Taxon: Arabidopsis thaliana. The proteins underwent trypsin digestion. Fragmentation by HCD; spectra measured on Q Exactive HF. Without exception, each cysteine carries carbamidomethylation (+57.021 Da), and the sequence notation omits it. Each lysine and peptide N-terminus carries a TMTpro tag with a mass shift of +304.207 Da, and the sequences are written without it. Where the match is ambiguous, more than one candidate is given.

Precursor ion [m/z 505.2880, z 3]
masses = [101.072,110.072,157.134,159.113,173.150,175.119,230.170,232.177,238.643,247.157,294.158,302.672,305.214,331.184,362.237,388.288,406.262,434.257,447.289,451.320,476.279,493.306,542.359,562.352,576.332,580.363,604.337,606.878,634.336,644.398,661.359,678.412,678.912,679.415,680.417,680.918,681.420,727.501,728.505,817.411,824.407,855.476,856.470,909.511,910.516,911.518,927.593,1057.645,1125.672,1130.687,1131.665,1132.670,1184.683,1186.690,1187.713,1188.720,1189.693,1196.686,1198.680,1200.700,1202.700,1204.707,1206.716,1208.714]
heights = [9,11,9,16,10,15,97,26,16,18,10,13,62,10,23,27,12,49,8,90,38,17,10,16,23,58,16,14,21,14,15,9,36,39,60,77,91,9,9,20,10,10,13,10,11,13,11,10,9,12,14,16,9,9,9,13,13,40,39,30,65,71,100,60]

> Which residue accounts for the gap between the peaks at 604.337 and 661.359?
Gap of 57.022 observed, consistent with residue mass 57.021 for glycine (G).

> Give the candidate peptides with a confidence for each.
* GNQGSSVEK: 99%

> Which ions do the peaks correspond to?
451.320 -> y1 | 305.214 -> cleaved tag | 580.363 -> y2 | 476.279 -> b2 | 362.237 -> b1 | 817.411 -> b6-H2O | 562.352 -> y2-H2O | 604.337 -> b3 | 661.359 -> b4 | 910.516 -> y6 | 101.072 -> Q immonium

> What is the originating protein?
Heat shock protein 21, chloroplastic (HSP21, P31170), residues 62 to 70; number of other genes with the same peptide: 1.

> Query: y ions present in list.
y1, y2 and y6.

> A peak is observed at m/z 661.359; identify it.
m/z 661.359: b4, the first 4 residues (GNQG), charge 1+.

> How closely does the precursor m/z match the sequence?
The calculated m/z comes out at 505.2870, for an error of +1.9 ppm.